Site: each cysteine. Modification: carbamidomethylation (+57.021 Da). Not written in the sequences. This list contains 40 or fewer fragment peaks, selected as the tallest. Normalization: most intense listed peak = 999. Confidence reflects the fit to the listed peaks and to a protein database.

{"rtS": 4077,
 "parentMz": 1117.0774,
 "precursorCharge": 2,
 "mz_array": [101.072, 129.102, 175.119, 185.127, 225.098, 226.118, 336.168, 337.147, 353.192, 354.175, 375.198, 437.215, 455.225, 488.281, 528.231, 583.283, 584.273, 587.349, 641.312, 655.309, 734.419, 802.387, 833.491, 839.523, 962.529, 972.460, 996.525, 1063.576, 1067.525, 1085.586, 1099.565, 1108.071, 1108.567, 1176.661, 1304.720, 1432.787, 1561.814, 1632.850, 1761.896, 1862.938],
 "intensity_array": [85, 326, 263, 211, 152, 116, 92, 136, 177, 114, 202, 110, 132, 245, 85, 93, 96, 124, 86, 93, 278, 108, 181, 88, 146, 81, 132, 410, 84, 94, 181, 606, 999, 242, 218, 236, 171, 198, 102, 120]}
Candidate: QNKTEAEQQITEVFVLAER, almost certain
Mods: none; Formula: C96H157N27O34; Precursor mass error: +0.7 ppm; Explained intensity: 76%; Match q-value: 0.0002; Observed mass: 2232.140 Da
Interpreted peaks: a1 = 101.072, y1 = 175.119, internal-LA = 185.127, b2-H2O = 225.098, b3-H2O = 353.192, b3-NH3 = 354.175, y3 = 375.198, b4-NH3 = 455.225, y4 = 488.281, b5-H2O = 583.283, y5 = 587.349, b6-NH3 = 655.309, y6 = 734.419, y7 = 833.491, y8 = 962.529, y9 = 1063.576, prec-H2O++ = 1108.071, prec-NH3++ = 1108.567, y10 = 1176.661, y11 = 1304.720, y12 = 1432.787, y13 = 1561.814, y14 = 1632.850, y15 = 1761.896, y16 = 1862.938

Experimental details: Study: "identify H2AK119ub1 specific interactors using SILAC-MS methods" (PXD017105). The sample comes from Homo sapiens. The sample: strain: HEK293T; material: nuclear extract pull-down; extract: mononucleosome pull-down, in-gel digest; bait: H2AK119ub1 mononucleosome and unmodified H2A mononucleosome mixed. Proteins were digested with trypsin. The instrument was Q Exactive, and the fragmentation method was HCD.